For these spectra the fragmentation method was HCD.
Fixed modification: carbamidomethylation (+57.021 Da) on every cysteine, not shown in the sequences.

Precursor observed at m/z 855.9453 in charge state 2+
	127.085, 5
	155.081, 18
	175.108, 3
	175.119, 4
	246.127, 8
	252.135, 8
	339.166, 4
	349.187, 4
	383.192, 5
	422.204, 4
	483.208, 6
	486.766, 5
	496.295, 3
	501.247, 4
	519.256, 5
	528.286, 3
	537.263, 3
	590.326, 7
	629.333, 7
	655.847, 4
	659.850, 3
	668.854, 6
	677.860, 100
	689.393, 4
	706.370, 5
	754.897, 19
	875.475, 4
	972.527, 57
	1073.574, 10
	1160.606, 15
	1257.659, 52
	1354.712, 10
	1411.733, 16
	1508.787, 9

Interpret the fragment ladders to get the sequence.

Precursor m/z = 855.9453, charge = 2+, neutral mass = 1709.876 Da.

Reading from the C-terminal end, the y series starts at water plus a proton (19.018):
y1 175.119: +156.101 = R
y 590.326: +415.207 = a gap (residues unknown)
y 689.393: +99.067 = V
y 875.475: +186.082 = W
y 972.527: +97.052 = P
y 1073.574: +101.047 = T
y 1160.606: +87.032 = S
y 1257.659: +97.053 = P
y 1354.712: +97.053 = P
y 1411.733: +57.021 = G
y 1508.787: +97.054 = P
Spacing between the final y ion and MH+: 202.10 = perhaps A + M, or T + T (order unknown)

Sequence with mass gaps: [gap 202.10]PGPPSTPWV[gap 415.207]R.

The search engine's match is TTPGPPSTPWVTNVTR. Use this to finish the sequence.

202.10 Da is TT, whose residues add up to 202.095.
415.207 Da is TNVT, whose residues add up to 415.207.
Its calculated mass is 1709.874 Da, and the precursor gives 1709.876.

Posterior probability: 0.99
Annotated peaks: 175.119 y1, 590.326 y5, 689.393 y6, 875.475 y7, 972.527 y8, 486.766 y8++, 1073.574 y9, 1160.606 y10, 1257.659 y11, 629.333 y11++, 1354.712 y12, 677.860 y12++, 1411.733 y13, 706.370 y13++, 1508.787 y14, 754.897 y14++, 528.286 y9-H2O++, 668.854 y12-H2O++, 339.166 b4-H2O, 175.108 a2, 127.085 PG-CO internal, 155.081 PG internal, 252.135 PGP internal, 349.187 PGPP internal, 383.192 PPST internal, 501.247 WVTN internal, 537.263 PGPPST internal